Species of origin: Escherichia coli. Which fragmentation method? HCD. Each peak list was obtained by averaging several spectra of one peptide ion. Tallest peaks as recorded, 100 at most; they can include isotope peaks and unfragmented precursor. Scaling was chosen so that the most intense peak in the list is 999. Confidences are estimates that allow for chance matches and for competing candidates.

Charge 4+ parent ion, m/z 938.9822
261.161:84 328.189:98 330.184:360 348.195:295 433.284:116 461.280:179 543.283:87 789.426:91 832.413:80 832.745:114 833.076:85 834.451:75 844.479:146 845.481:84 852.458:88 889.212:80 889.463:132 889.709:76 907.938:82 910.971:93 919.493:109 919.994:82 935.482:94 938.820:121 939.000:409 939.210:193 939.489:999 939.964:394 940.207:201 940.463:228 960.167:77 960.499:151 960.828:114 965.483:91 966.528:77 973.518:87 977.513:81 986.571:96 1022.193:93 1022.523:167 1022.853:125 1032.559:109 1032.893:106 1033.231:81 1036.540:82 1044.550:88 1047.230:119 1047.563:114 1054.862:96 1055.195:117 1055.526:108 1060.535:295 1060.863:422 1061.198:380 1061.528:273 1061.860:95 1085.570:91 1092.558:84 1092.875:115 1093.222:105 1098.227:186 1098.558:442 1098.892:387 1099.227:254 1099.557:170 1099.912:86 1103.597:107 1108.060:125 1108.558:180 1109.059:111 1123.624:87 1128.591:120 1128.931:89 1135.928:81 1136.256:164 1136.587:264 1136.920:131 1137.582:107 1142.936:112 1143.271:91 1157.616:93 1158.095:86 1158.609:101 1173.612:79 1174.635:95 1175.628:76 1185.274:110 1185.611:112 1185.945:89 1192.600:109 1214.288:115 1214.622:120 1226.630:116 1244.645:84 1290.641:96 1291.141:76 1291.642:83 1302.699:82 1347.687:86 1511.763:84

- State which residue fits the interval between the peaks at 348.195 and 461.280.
  Subtraction gives 113.085, which matches the residue mass of leucine or isoleucine (L/I) (113.084).

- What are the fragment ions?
  986.571: y8 | 1123.624: y9 | 919.493: y15²⁺ | 1108.060: y18²⁺ | 1290.641: y21²⁺ | 960.167: y24³⁺ | 1022.193: y26³⁺ | 1098.227: y28³⁺ | 1135.928: y29³⁺ | 348.195: b3 | 461.280: b4 | 1302.699: b12 | 910.971: y15-NH3²⁺ | 330.184: b3-H2O | 834.451: b15-H2O²⁺ | 433.284: a4 | 939.000: precursor⁴⁺ | 919.994: y15²⁺ isotope | 960.499: y24³⁺ isotope | 960.828: y24³⁺ 2nd isotope | 1022.523: y26³⁺ isotope | 1022.853: y26³⁺ 2nd isotope | 1098.558: y28³⁺ isotope | 1098.892: y28³⁺ 2nd isotope | 1099.227: y28³⁺ 3rd isotope | 1108.558: y18²⁺ isotope | 1109.059: y18²⁺ 2nd isotope | 1136.256: y29³⁺ isotope | 1136.587: y29³⁺ 2nd isotope | 1136.920: y29³⁺ 3rd isotope | 1291.141: y21²⁺ isotope | 1291.642: y21²⁺ 2nd isotope

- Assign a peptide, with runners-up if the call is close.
  ISFLIDADGKIEHVFDDFKTSNHHDVVLNWLK, secure

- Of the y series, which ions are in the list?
  y8, y9, y15, y18, y21, y24, y26, y28 and y29.

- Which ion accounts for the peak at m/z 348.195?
  m/z 348.195: b3, the first 3 residues (ISF), charge 1+.

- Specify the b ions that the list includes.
  b3, b4 and b12.

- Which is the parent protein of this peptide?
  Peroxiredoxin Bcp (bcp, P0AE52), residues 122 to 153.